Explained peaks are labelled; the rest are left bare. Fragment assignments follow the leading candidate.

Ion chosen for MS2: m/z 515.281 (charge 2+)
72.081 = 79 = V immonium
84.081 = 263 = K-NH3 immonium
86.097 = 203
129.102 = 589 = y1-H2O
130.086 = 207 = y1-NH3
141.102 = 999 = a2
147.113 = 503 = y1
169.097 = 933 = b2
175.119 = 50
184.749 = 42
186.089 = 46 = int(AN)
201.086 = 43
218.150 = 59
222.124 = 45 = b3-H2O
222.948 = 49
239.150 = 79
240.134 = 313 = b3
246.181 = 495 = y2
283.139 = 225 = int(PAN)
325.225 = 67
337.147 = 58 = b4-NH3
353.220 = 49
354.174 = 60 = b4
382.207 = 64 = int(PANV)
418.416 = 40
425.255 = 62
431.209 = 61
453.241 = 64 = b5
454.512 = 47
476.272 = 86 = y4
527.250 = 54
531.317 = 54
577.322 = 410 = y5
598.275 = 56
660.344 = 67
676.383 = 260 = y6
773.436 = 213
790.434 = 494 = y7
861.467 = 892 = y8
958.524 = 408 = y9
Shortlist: {"APANVTTEVK": "secure, 99%"}
Molecular formula: C44H76N12O16 | Precursor neutral mass: 1028.547 Da | Stretches of unproven order: T7-E8

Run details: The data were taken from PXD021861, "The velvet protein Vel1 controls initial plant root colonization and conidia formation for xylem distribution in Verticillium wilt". The biological source of the sample is Verticillium dahliae JR2. The study characterises the four velvet proteins of the plant-pathogenic fungus Verticillium dahliae (Vel1, Vel2, Vel3, Vos1) in development, secondary metabolism and tomato infection. For the proteomics part, GFP-tagged velvet proteins were affinity-purified from vegetative mycelium with GFP-Trap beads and compared with free GFP and wild-type controls to find interaction partners. Experimental condition: strain: JR2; material: mycelium; medium: potato dextrose medium; time: 72 h growth; extract: GFP-Trap affinity pull-down. Proteins were cut into peptides with trypsin. The instrument in this experiment was Q Exactive HF. Where isotope peaks gave a fragment's charge, it was converted to its singly charged m/z.